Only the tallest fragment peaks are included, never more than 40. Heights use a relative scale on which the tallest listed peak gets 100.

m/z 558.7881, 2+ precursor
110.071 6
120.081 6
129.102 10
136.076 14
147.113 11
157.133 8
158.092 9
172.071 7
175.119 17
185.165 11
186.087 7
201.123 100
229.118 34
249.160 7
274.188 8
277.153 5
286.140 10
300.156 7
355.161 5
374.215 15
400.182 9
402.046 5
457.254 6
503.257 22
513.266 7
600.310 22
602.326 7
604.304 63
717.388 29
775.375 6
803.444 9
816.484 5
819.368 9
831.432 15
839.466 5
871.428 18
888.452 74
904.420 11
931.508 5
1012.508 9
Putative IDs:
  DLGNLTEAQR 0.99
Calculated monoisotopic mass: 1115.5571 Da
Mass error: +4.1 ppm
Share of listed intensity explained: 68%
Cleavages seen: 7 of 9
From protein: Starch-binding domain-containing protein 1 (Stbd1, Q5FVN1)
Measured neutral mass: 1115.562 Da
Order not fixed by the main ion series: D1-L2, A8-Q9
Peak labels: y1-NH3 = 158.092; int GN = 172.071; y1 = 175.119; a2 = 201.123; b2 = 229.118; b3 = 286.140; y3 = 374.215; b4 = 400.182; y4 = 503.257; b5 = 513.266; y5 = 604.304; y6 = 717.388; y7 = 831.432; y8-NH3 = 871.428; y8 = 888.452

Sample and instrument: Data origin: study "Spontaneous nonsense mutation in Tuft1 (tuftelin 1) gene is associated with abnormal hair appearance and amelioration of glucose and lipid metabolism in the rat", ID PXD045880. Taxonomy: Rattus norvegicus. The sample: strain: BXH6 recombinant inbred; material: liver; genotype: wild type. The proteins underwent trypsin digestion. Measured on Orbitrap Exploris 480 (HCD).